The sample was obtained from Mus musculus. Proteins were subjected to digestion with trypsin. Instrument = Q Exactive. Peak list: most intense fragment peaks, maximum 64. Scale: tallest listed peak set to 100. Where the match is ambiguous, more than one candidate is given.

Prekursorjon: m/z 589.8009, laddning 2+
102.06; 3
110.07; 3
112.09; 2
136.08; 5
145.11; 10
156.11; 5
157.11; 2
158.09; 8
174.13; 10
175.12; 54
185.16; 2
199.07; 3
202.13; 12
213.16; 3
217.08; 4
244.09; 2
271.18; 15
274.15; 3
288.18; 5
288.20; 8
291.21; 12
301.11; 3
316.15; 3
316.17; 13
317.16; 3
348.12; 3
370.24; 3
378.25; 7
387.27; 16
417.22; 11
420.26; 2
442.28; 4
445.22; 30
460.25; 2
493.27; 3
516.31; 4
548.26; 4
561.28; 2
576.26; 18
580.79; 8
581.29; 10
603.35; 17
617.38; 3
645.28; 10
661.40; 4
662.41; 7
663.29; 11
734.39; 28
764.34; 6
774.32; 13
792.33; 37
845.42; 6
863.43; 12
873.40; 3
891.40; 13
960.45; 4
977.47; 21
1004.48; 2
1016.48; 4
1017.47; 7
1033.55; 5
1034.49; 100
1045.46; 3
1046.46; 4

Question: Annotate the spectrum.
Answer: y1 175.12 | y2 288.20 | y3 387.27 | y4 516.31 | y5 603.35 | y6 734.39 | y7 863.43 | y8 977.47 | b1 202.13 | b2 316.17 | b3 445.22 | b4 576.26 | b5 663.29 | b6 792.33 | b7 891.40 | b8 1004.48 | y1-H2O 157.11 | y1-NH3 158.09 | y2-NH3 271.18 | y3-NH3 370.24 | y7-H2O 845.42 | y8-NH3 960.45 | b5-H2O 645.28 | b6-H2O 774.32 | a1 174.13 | a2 288.18 | a3 417.22 | a4 548.26 | a6 764.34 | prec-H2O++ 580.79 | prec-NH3++ 581.29 | internal VL-CO 185.16 | internal SE-H2O 199.07 | internal VL 213.16 | internal SE 217.08 | internal NE 244.09 | internal SEV 316.15 | internal EMS 348.12 | imm. E 102.06 | imm. R-NH3 112.09 | whole tag 145.11

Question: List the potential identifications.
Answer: (+144.10)-GNEMSEVLR (confidence 99%)

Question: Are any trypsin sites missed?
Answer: There are none.